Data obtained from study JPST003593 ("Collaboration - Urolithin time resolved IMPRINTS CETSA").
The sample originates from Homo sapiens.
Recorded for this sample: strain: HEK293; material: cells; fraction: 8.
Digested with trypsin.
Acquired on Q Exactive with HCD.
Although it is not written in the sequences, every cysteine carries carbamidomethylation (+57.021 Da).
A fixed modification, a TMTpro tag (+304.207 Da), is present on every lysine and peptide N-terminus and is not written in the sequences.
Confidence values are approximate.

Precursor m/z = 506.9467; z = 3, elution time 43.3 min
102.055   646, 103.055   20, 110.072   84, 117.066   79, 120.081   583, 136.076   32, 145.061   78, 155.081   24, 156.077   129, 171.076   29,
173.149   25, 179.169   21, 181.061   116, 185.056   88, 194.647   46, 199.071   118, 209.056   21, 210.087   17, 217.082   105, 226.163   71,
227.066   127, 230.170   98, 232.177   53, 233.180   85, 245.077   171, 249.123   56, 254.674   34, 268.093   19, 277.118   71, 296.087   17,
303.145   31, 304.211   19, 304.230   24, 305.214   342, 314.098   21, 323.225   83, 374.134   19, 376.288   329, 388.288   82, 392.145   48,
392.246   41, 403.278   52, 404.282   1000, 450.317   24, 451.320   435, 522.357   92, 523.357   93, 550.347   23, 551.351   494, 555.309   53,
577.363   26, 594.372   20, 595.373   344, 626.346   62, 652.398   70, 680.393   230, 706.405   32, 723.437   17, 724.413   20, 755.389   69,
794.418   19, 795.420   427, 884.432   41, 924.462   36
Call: VFEDESGK 99%
Modified residues: only the fixed ones | Formula: C55[13C]14H109N11[15N]4O22 | Calculated monoisotopic mass: 1517.8223 Da | Cleavages seen: 7 of 7 | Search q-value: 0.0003 | Protein: D-aminoacyl-tRNA deacylase 1 (DTD1, Q8TEA8) | Location: 54-61 | Protein's organism: Homo sapiens | Order not shown by the fragments: none
Annotated peaks:
b1	404.282
immonium E	102.055
immonium F	120.081
b2	551.351
y1	451.320
b4	795.420
y3	595.373
intact tag	305.214
a1	376.288
b3	680.393
internal-ED	245.077
internal-ED-18	227.066
internal-ES-18	199.071
internal-ES	217.082
a2	523.357
internal-SG-28	117.066
internal-SG	145.061
internal-FE	277.118
y1^2+	226.163
a3	652.398
internal-FE-28	249.123
internal-FED	392.145
b5	924.462
y2^2+	254.674
y4-18	706.405
y3-18	577.363
y4	724.413
internal-FED-18	374.134